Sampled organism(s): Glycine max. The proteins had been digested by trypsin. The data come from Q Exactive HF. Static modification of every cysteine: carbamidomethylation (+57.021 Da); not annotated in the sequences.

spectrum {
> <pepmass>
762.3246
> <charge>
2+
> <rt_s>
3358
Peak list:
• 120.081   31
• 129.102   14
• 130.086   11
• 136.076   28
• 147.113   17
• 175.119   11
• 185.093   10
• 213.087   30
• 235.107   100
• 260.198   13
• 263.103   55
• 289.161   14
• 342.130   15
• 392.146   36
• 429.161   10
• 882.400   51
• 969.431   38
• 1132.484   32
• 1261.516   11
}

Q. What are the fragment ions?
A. Imm-F (120.081) | Imm-Y (136.076) | y1 (175.119) | int(SP) (185.093) | a2 (235.107) | b2 (263.103) | y2 (289.161) | b3 (392.146) | y7 (882.400) | y8 (969.431) | y9 (1132.484)

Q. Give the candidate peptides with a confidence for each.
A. DFEYSPETHENR, probability 99%

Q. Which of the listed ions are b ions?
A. b2 and b3.

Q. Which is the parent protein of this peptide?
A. V-type proton ATPase subunit C (LOC100780187, I1MLB7), residues 257 to 268; number of other genes with the same peptide: 1.

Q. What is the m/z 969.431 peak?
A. The ion at m/z 969.431 is y8, corresponding to the last 8 residues (SPETHENR), charge 1+.

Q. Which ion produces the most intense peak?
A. That's a2 at m/z 235.107, in other words the first 2 residues (DF), charge 1+, minus CO.